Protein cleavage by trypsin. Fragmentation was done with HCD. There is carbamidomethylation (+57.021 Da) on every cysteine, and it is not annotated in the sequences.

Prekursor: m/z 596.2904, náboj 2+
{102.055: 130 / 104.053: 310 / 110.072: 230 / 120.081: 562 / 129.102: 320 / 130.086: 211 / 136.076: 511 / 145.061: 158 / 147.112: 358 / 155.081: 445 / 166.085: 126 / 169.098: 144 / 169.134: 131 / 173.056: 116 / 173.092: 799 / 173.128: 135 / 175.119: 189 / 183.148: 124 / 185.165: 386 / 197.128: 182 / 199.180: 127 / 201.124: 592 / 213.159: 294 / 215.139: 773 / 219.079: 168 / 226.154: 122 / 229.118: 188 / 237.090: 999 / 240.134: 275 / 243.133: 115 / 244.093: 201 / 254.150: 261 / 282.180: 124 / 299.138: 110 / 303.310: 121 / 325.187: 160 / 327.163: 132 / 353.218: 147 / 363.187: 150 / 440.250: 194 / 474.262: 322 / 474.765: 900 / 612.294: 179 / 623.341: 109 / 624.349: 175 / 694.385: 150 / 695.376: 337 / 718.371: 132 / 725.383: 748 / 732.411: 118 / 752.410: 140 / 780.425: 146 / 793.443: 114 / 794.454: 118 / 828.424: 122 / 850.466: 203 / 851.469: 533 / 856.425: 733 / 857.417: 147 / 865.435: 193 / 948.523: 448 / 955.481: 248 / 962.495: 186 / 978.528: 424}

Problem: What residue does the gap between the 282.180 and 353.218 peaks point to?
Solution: Taking the difference yields 71.038, in agreement with alanine (A), residue mass 71.037.

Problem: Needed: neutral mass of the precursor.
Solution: 1190.566 Da, calculated as (m/z − 1.00728) × 2.

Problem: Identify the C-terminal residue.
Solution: That is alanine (A).

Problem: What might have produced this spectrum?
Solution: {"LPAASLGDMVM[Oxidation]A": "99%"}

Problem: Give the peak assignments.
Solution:
| m/z | ion |
|---|---|
| 104.053 | imm M |
| 173.092 | y2-CH4SO |
| 183.148 | a2 |
| 219.079 | y2-H2O |
| 237.090 | y2 |
| 240.134 | int(PAA) |
| 282.180 | b3 |
| 327.163 | int(PAAS) |
| 353.218 | b4 |
| 440.250 | b5 |
| 725.383 | b8 |
| 828.424 | a9 |
| 856.425 | b9 |
| 955.481 | b10 |

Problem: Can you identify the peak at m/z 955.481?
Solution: The signal at m/z 955.481 corresponds to b10, namely the first 10 residues (LPAASLGDMV), charge 1+.

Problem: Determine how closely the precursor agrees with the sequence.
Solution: The m/z should be 596.2910 in theory, so the error is -1.1 ppm.